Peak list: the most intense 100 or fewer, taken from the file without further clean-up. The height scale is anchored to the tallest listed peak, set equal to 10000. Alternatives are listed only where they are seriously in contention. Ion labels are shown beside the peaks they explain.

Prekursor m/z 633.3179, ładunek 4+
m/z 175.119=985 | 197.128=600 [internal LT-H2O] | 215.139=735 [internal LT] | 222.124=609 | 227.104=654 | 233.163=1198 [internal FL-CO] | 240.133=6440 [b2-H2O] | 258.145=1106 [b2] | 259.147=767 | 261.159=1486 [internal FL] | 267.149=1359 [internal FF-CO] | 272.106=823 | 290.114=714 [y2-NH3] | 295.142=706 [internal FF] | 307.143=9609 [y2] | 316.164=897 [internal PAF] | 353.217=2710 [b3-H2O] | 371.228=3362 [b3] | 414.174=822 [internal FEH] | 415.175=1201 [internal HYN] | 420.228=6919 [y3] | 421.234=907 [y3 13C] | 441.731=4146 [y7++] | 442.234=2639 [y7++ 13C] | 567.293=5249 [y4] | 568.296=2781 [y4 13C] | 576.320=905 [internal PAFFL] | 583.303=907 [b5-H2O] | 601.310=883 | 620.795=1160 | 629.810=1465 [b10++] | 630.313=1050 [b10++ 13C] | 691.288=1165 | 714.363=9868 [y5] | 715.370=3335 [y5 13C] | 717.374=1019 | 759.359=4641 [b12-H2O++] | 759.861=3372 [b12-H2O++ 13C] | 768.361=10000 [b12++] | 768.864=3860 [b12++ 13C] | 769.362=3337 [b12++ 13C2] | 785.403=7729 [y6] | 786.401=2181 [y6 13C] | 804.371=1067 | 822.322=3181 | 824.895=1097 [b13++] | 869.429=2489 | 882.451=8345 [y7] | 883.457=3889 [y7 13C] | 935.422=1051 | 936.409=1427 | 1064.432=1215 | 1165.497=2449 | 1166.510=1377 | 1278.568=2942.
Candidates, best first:
#1 EKLTELMFEHYNIPAFFLC[Carbamidomethyl]K: 0.99
Elemental formula: C119H176N26O31S2
Monoisotopic mass: 2529.2436 Da
Error: -0.4 ppm
Matched intensity: 83%
Bond coverage: 10 of 19
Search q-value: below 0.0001
Protein match: Actin-like protein 6A (ACTL6A, O96019)

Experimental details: Sample species: Homo sapiens. The protease here was trypsin. Measured on Q Exactive HF (HCD).